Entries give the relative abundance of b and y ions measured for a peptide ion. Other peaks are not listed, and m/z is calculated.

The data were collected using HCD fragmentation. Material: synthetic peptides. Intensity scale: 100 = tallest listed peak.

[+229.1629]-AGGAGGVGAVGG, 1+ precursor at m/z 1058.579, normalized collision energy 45
827.457, 3.0 <b9+>
756.420, 27.0 <b8+>
699.399, 20.0 <b7+>
600.330, 80.0 <b6+>
543.309, 72.0 <b5+>
486.287, 58.0 <b4+>
415.250, 100.0 <b3+>
358.229, 70.0 <b2+>
301.207, 89.0 <b1+>
232.129, 3.0 <y3+>
133.061, 1.0 <y2+>

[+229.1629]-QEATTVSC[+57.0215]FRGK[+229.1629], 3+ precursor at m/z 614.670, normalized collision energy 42
1484.773, 7.0 <y11+>
1355.730, 7.0 <y10+>
1284.693, 9.3 <y9+>
1183.646, 11.6 <y8+>
1082.598, 7.0 <y7+>
983.529, 18.6 <y6+>
946.504, 11.6 <b7+>
896.497, 7.0 <y5+>
859.472, 14.0 <b6+>
760.404, 55.8 <b5+>
742.890, 51.2 <y11++>
705.356, 9.3 <b10++>
678.369, 30.2 <y10++>
659.356, 39.5 <b4+>
642.850, 9.3 <y9++>
592.326, 14.0 <y8++>
589.398, 2.3 <y3+>
558.308, 39.5 <b3+>
541.803, 7.0 <y7++>
492.268, 7.0 <y6++>
487.271, 65.1 <b2+>
448.752, 7.0 <y5++>
433.297, 100.0 <y2+>
376.276, 32.6 <y1+>
368.737, 16.3 <y4++>
358.229, 65.1 <b1+>
295.203, 2.3 <y3++>
120.081, 32.6 <immonium F>

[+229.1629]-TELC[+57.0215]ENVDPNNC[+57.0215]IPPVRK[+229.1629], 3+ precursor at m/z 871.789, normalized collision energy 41
1423.804, 16.0 <y10+>
1326.751, 7.0 <y9+>
1212.708, 9.0 <y8+>
1190.556, 33.0 <b8+>
1098.666, 7.0 <y7+>
1075.529, 13.0 <b7+>
976.461, 39.0 <b6+>
938.635, 11.0 <y6+>
862.418, 29.0 <b5+>
825.551, 100.0 <y5+>
733.375, 33.0 <b4+>
728.498, 15.0 <y4+>
712.406, 61.0 <y10++>
573.345, 46.0 <b3+>
532.377, 5.0 <y2+>
460.260, 84.0 <b2+>
413.279, 33.0 <y5++>
376.276, 48.0 <y1+>
331.218, 26.0 <b1+>

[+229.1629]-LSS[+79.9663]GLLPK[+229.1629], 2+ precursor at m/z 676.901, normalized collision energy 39
880.474, 3.0 <b6+>
767.390, 5.0 <b5+>
756.518, 7.0 <y5+>
586.413, 15.0 <y3+>
473.328, 100.0 <y2+>
430.286, 13.0 <b2+>
376.276, 28.0 <y1+>
343.254, 36.0 <b1+>

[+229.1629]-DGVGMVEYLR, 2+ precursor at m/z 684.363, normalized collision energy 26
1193.607, 44.0 <b9+>
1080.523, 47.0 <b8+>
1023.529, 78.0 <y9+>
917.460, 100.0 <b7+>
867.439, 29.0 <y7+>
788.417, 29.0 <b6+>
689.349, 30.0 <b5+>
558.308, 11.0 <b4+>
501.287, 24.0 <b3+>
451.266, 61.0 <y3+>
402.219, 11.0 <b2+>
345.197, 50.0 <b1+>
175.119, 85.0 <y1+>

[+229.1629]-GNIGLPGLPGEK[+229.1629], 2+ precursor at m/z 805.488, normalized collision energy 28
1209.740, 3.0 <y10+>
1096.656, 13.0 <y9+>
1039.635, 4.0 <y8+>
951.582, 40.0 <b8+>
926.551, 90.0 <y7+>
838.498, 8.0 <b7+>
829.498, 5.0 <y6+>
781.477, 2.0 <b6+>
772.477, 4.0 <y5+>
684.424, 100.0 <b5+>
659.393, 81.0 <y4+>
571.340, 23.0 <b4+>
562.340, 2.0 <y3+>
514.319, 20.0 <b3+>
505.318, 2.0 <y2+>
463.779, 3.0 <y7++>
401.235, 12.0 <b2+>
376.276, 20.0 <y1+>
287.192, 3.0 <b1+>

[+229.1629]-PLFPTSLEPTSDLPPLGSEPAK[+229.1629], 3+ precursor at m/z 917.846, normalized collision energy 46
1114.635, 8.0 <b8+>
1027.599, 7.0 <y8+>
985.592, 10.0 <b7+>
930.546, 11.0 <y7+>
872.508, 23.0 <b6+>
817.462, 25.0 <y6+>
785.476, 15.0 <b5+>
760.440, 10.0 <y5+>
673.408, 7.0 <y4+>
587.375, 100.0 <b3+>
562.829, 9.0 <y9++>
544.366, 100.0 <y3+>
447.313, 13.0 <y2+>
440.307, 92.0 <b2+>
376.276, 72.0 <y1+>
327.223, 6.0 <b1+>

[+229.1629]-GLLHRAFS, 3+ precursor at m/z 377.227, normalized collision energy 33
730.399, 4.0 <y6+>
650.419, 3.0 <b4+>
617.315, 42.0 <y5+>
513.360, 30.0 <b3+>
512.816, 7.0 <b7++>
480.257, 23.0 <y4+>
439.282, 12.0 <b6++>
403.764, 43.0 <b5++>
400.276, 100.0 <b2+>
325.713, 5.0 <b4++>
309.161, 17.0 <y5++>
287.192, 38.0 <b1+>
253.118, 5.0 <y2+>
106.050, 17.0 <y1+>

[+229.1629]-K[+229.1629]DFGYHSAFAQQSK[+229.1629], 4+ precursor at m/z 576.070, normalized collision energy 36
1095.600, 1.0 <y8+>
1069.608, 10.0 <b5+>
1008.568, 2.0 <y7+>
937.530, 8.0 <y6+>
906.545, 4.0 <b4+>
855.954, 6.0 <b11++>
791.925, 20.0 <b10++>
790.462, 18.0 <y5+>
756.406, 35.0 <b9++>
719.425, 30.0 <y4+>
682.872, 44.0 <b8++>
647.353, 43.0 <b7++>
613.658, 1.0 <b12+++>
603.837, 43.0 <b6++>
591.366, 71.0 <y3+>
570.972, 8.0 <b11+++>
535.308, 89.0 <b5++>
528.285, 14.0 <b10+++>
504.606, 21.0 <b9+++>
463.308, 100.0 <y2+>
455.584, 53.0 <b8+++>
453.776, 13.0 <b4++>
431.905, 79.0 <b7+++>
425.265, 1.0 <b3++>
402.894, 50.0 <b6+++>
376.276, 40.0 <y1+>
360.216, 1.0 <y4++>
351.731, 15.0 <b2++>
296.187, 2.0 <y3++>
232.158, 3.0 <y2++>

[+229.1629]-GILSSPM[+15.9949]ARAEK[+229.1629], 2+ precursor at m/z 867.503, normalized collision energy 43
803.494, 10.0 <y5+>
732.457, 5.0 <y4+>
687.424, 21.0 <b5+>
600.392, 37.0 <b4+>
576.355, 24.0 <y3+>
513.360, 47.0 <b3+>
505.318, 18.0 <y2+>
400.276, 80.0 <b2+>
376.276, 33.0 <y1+>
287.192, 100.0 <b1+>

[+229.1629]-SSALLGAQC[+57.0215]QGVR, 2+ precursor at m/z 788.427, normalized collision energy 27
1401.736, 25.0 <b12+>
1302.667, 13.0 <b11+>
1259.652, 37.0 <y12+>
1245.646, 12.0 <b10+>
1172.620, 25.0 <y11+>
1117.587, 12.0 <b9+>
1101.583, 29.0 <y10+>
988.499, 68.0 <y9+>
957.557, 30.0 <b8+>
875.415, 100.0 <y8+>
829.498, 33.0 <b7+>
818.394, 17.0 <y7+>
758.461, 26.0 <b6+>
747.357, 13.0 <y6+>
701.440, 85.0 <b5+>
619.298, 15.0 <y5+>
588.355, 85.0 <b4+>
475.271, 54.0 <b3+>
459.267, 7.0 <y4+>
404.234, 27.0 <b2+>
331.209, 6.0 <y3+>
317.202, 34.0 <b1+>
175.119, 37.0 <y1+>

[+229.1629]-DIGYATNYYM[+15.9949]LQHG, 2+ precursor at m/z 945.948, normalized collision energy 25
1678.798, 18.2 <b12+>
1550.740, 9.1 <b11+>
1437.656, 9.1 <b10+>
1290.620, 18.2 <b9+>
1127.557, 27.3 <b8+>
964.494, 18.2 <b7+>
908.432, 45.5 <b13++>
850.451, 9.1 <b6+>
749.403, 18.2 <b5+>
678.366, 9.1 <b4+>
601.276, 9.1 <y5+>
458.281, 18.2 <b2+>
454.241, 18.2 <y4+>
345.197, 18.2 <b1+>
341.157, 18.2 <y3+>
213.098, 100.0 <y2+>